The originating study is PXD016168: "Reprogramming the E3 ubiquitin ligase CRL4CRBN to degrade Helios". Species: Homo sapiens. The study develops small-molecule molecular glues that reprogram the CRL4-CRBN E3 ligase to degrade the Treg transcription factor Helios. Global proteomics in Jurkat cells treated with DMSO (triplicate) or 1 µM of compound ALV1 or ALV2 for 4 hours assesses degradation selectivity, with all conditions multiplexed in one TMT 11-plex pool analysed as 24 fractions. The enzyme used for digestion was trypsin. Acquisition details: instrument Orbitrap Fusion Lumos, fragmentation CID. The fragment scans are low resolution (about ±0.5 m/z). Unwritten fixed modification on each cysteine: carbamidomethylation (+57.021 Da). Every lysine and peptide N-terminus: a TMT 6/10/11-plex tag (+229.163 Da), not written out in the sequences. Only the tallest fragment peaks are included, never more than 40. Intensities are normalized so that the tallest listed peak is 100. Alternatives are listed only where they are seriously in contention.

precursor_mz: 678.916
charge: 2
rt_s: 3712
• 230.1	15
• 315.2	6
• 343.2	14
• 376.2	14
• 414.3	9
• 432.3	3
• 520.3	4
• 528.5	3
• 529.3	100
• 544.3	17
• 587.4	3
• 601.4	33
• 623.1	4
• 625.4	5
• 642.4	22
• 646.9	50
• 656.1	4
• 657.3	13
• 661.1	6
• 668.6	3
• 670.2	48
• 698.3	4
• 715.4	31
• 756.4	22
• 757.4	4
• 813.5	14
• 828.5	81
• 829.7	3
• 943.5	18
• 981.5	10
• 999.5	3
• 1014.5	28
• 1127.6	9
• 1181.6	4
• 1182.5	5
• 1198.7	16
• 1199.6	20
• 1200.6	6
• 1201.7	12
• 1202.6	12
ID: LADINGPAK 99%
Modified residues: only the fixed ones; Chemical formula: C55[13C]8H107N13[15N]2O17; Calculated monoisotopic mass: 1355.8178 Da; Explained intensity: 71%; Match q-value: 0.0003
Peak labels: 376.2 (y1), 544.3 (y3), 601.4 (y4), 715.4 (y5), 828.5 (y6), 943.5 (y7), 1014.5 (y8), 343.2 (b1), 414.3 (b2), 529.3 (b3), 642.4 (b4), 756.4 (b5), 813.5 (b6), 981.5 (b8), 698.3 (y5-NH3), 625.4 (b4-NH3), 315.2 (a1), 670.2 (p-H2O 2+), 757.4 (b5 iso1)